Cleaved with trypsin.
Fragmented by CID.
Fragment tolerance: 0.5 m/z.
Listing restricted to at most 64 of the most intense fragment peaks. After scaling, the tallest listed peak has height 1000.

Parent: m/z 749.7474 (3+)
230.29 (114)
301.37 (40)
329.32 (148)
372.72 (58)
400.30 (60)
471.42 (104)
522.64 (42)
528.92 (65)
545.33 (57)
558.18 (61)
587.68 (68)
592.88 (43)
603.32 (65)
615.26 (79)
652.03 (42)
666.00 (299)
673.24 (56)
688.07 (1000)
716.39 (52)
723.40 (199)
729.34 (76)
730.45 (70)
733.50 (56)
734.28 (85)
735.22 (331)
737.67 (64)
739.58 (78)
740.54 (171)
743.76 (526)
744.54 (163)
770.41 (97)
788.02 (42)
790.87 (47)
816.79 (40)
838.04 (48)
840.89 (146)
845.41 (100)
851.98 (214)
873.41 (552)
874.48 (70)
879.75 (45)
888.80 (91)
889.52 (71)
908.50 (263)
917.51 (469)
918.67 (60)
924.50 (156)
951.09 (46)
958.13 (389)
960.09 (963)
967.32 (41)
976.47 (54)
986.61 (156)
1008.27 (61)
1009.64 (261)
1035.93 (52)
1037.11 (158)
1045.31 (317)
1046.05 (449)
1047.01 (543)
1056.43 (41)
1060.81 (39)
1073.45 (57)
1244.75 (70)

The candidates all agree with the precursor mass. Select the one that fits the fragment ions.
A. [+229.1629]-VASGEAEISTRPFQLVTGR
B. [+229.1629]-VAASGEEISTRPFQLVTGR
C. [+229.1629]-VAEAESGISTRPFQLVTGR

Answer: B
Tally of matched b and y ions: 20 for A, 26 for B and 23 for C.

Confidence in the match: 99%
Assigned peaks: {"y8": 917.51, "y12++": 688.07, "y16++": 888.80, "y17++ +A": 924.50, "y18++ +A": 960.09, "b1 +[+229.1629]-V": 329.32, "b2 +A": 400.30, "b3 +A": 471.42, "b5 +SG": 615.26, "b7 +EE": 873.41, "b8 +I": 986.61, "b11++ +STR": 666.00, "b13++ +PF": 788.02, "b14++ +Q": 851.98, "b15++ +L": 908.50, "b16++ +V": 958.13, "b18++ +TG": 1037.11, "y11-NH3": 1244.75, "a1": 301.37, "y15++ or a7": 845.41, "b7 isotope": 874.48, "y8 isotope": 918.67}